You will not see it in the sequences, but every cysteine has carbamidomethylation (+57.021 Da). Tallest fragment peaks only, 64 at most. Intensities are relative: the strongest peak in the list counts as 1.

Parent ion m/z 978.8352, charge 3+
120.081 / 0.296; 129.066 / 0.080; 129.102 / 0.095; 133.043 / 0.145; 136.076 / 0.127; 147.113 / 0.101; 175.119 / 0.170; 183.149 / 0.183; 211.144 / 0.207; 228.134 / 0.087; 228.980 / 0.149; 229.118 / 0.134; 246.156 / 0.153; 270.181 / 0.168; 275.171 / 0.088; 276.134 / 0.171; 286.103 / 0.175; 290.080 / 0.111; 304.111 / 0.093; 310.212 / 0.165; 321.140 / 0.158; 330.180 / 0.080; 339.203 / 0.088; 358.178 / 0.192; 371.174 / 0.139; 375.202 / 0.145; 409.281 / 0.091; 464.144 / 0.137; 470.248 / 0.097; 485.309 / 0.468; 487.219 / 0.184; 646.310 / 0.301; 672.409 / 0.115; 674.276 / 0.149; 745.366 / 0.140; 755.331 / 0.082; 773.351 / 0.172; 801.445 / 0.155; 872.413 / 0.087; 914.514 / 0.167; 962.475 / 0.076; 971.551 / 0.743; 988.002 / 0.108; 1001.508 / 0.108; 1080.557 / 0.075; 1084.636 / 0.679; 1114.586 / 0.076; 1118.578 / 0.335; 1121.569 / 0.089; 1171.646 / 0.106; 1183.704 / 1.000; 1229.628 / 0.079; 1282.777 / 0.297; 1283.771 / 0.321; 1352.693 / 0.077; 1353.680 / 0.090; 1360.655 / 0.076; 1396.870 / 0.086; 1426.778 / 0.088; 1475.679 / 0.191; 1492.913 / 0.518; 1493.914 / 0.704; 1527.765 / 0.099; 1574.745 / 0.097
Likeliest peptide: [Gln->pyro-Glu]-QFVEFQVVPEM[Oxidation]IGHYLGEFSIPIQK
Conf.: probable
Modified residues: cyclisation to pyroglutamate on the N-terminus and oxidation on M11
Molecular formula: C139H204N30O38S
Monoisotopic mass: 2933.4674 Da
Precursor error: +5.6 ppm
Share of listed intensity explained: 16%
Backbone bonds with an ion: 7 of 24
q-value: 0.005
Neutral mass: 2933.484 Da
Assignments: 120.081 (Imm-F); 129.102 (y1-H2O); 136.076 (Imm-Y); 147.113 (y1); 275.171 (y2); 330.180 (a3); 358.178 (b3); 485.309 (y4); 487.219 (b4); 801.445 (y14++); 988.002 (y17++)

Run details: The digest was prepared with trypsin. Spectra were recorded on Orbitrap Exploris 480 using HCD fragmentation.